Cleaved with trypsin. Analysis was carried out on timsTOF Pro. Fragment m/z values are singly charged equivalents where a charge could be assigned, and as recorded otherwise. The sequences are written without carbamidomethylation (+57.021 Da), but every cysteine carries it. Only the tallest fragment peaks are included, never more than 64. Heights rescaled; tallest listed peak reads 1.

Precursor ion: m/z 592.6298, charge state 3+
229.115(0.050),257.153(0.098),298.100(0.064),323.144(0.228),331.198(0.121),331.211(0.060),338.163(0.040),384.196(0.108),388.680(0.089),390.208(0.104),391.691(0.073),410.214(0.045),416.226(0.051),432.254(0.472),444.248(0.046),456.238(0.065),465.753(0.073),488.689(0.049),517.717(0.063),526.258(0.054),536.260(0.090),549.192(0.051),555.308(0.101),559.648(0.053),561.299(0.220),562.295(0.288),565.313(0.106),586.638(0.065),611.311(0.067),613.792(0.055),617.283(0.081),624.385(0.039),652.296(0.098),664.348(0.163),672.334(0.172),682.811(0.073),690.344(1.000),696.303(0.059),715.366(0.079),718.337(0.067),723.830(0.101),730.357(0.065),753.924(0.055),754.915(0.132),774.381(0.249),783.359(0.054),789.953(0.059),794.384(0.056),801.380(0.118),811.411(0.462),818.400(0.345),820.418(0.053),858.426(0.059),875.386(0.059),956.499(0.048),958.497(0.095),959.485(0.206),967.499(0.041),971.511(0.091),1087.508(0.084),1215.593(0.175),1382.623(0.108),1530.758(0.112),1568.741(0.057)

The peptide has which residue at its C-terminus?
Arginine, symbol R.

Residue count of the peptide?
Residue count: 15.

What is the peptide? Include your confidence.
- DLLNHAFFQEETGVR, almost certain

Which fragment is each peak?
331.211 y3, 432.254 y4, 561.299 y5, 690.344 y6, 818.400 y7, 774.381 y13^2, 229.115 b2, 456.238 b4, 664.348 b6, 811.411 b7, 1215.593 b10, 801.380 b14^2, 672.334 y6-H2O, 652.296 y11-NH3^2, 1530.758 y13-NH3, 794.384 b7-NH3, 323.144 int NHA

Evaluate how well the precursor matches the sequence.
The deviation from the calculated m/z of 592.6286 is +2.1 ppm.